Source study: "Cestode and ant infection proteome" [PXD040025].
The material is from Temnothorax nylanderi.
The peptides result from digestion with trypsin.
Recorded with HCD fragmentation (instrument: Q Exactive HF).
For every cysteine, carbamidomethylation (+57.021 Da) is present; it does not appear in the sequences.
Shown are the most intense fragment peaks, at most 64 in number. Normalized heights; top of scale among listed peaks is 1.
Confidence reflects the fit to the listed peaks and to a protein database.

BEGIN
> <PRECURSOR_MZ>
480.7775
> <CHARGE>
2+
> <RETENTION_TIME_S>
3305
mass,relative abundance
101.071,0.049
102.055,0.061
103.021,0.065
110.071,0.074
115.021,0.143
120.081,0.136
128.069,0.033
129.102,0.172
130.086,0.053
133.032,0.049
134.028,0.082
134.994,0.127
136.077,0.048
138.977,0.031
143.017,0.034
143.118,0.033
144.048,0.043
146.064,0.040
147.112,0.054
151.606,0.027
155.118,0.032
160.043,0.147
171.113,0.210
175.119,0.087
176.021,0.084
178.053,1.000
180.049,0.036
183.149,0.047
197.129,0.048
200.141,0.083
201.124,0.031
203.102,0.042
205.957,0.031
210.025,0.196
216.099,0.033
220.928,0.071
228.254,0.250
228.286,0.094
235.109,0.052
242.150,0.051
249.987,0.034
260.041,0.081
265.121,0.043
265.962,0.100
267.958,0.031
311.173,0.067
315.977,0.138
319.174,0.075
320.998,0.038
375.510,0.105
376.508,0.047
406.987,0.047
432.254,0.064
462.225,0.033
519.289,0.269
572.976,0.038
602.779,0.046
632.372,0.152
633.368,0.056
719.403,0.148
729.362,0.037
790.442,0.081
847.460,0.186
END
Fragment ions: y1 (175.119); y3 (319.174); y4 (432.254); y5 (519.289); y6 (632.372); y7 (719.403); y8 (790.442); y9 (847.460); b2 (171.113); b3 (242.150); b4-H2O (311.173); a2 (143.118); int(GAS) (216.099)
Assignment: LGASLSISGR
Est. probability: 0.99
PTMs: none
Share of listed intensity explained: 25%
Backbone bonds with an ion: 8 of 9
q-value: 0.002
Protein match: Tetratricopeptide repeat protein 27 (DBV15_06503, A0A4V3S9N8)
Specificity: one end was not made by the enzyme